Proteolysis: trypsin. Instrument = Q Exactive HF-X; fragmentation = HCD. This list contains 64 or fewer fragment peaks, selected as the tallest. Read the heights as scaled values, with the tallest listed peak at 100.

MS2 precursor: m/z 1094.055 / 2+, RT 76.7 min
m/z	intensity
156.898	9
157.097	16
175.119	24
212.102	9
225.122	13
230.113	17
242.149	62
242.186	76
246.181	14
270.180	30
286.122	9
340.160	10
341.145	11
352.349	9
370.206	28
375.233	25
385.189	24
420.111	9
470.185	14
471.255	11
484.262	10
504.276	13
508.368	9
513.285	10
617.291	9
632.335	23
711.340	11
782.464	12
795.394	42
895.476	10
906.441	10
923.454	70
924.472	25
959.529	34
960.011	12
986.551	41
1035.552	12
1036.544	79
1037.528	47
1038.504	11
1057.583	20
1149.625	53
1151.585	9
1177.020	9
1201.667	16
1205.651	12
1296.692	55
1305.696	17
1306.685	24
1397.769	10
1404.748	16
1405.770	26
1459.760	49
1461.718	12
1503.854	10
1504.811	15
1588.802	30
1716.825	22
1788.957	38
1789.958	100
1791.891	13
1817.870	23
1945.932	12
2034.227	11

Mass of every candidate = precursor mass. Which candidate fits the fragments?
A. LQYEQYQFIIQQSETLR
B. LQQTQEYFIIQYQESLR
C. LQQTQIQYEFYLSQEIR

Answer: B

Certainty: confident, 99%
Interpreted peaks: 1036.544 is y(8) | 923.454 is y(7) | 242.149 is b(2) | 1296.692 is y(10) | 1149.625 is y(9) | 1459.760 is y(11) | 1037.528 is y(16) 2+ | 795.394 is y(6) | 1588.802 is y(12) | 370.206 is b(3) | 375.233 is y(3) | 175.119 is y(1) | 1817.870 is y(14) | 632.335 is y(5) | 230.113 is internal QT | 504.276 is y(4) | 225.122 is b(2)-NH3 | 1945.932 is y(15) | 471.255 is b(4) | 711.340 is b(6)-NH3 | 1038.504 is b(8) | 906.441 is y(7)-NH3 | 1151.585 is b(9) | 212.102 is internal QT-H2O